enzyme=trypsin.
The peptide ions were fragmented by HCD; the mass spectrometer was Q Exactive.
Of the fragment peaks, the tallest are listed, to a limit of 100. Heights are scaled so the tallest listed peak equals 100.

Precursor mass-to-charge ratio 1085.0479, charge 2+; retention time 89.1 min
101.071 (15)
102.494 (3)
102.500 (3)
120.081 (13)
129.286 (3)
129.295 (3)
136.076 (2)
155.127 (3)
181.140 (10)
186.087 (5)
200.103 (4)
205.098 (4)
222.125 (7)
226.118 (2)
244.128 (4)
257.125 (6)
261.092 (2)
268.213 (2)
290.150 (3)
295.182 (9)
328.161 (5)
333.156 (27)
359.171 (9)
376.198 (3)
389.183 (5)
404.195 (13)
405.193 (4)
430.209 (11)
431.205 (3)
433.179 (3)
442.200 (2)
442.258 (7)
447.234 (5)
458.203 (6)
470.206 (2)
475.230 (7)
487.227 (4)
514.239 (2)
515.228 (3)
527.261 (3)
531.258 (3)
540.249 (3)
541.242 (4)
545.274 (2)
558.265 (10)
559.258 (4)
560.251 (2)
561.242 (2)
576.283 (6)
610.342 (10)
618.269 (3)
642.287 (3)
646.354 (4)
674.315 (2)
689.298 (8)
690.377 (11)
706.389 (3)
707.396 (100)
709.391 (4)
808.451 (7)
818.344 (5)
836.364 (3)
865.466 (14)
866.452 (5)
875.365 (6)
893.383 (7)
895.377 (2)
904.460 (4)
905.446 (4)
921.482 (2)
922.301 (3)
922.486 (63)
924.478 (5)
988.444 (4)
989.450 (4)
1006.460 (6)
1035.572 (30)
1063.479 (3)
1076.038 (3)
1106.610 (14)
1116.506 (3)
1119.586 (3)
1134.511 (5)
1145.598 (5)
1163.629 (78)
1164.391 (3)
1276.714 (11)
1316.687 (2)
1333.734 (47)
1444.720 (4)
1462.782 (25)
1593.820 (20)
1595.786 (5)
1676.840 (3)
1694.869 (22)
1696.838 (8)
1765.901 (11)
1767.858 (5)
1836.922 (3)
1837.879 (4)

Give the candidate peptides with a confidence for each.
FGQAATMEGIGAIGGTPPAFNR(+6)
Assignment confidence: almost certain

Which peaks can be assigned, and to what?
| m/z | ion |
|---|---|
| 101.071 | imm. Q |
| 120.081 | imm. F |
| 181.140 | y1 |
| 186.087 | GQ internal |
| 200.103 | QA internal |
| 205.098 | b2 |
| 226.118 | AAT-H2O internal |
| 244.128 | AAT internal |
| 257.125 | GQA internal |
| 261.092 | ME internal |
| 295.182 | y2 |
| 328.161 | GQAA internal |
| 333.156 | b3 |
| 376.198 | a4 |
| 404.195 | b4 |
| 430.209 | PAFN internal |
| 433.179 | ATME internal |
| 447.234 | a5 |
| 458.203 | b5-NH3 |
| 475.230 | b5 |
| 527.261 | PPAFN internal |
| 558.265 | b6-H2O |
| 559.258 | b6-NH3 |
| 576.283 | b6 |
| 610.342 | y5 |
| 707.396 | y6 |
| 808.451 | y7 |
| 818.344 | b8-H2O |
| 836.364 | b8 |
| 865.466 | y8 |
| 875.365 | b9-H2O |
| 893.383 | b9 |
| 922.486 | y9 |
| 989.450 | b10-NH3 |
| 1006.460 | b10 |
| 1035.572 | y10 |
| 1076.038 | prec-H2O++ |
| 1106.610 | y11 |
| 1116.506 | b12-H2O |
| 1163.629 | y12 |
| 1276.714 | y13 |
| 1333.734 | y14 |
| 1462.782 | y15 |
| 1593.820 | y16 |
| 1676.840 | y17-H2O |
| 1694.869 | y17 |
| 1765.901 | y18 |

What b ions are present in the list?
b2, b3, b4, b5, b6, b8, b9 and b10.

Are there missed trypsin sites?
None were missed.

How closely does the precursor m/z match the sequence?
Using the theoretical m/z of 1085.0463, one obtains an error of +1.5 ppm.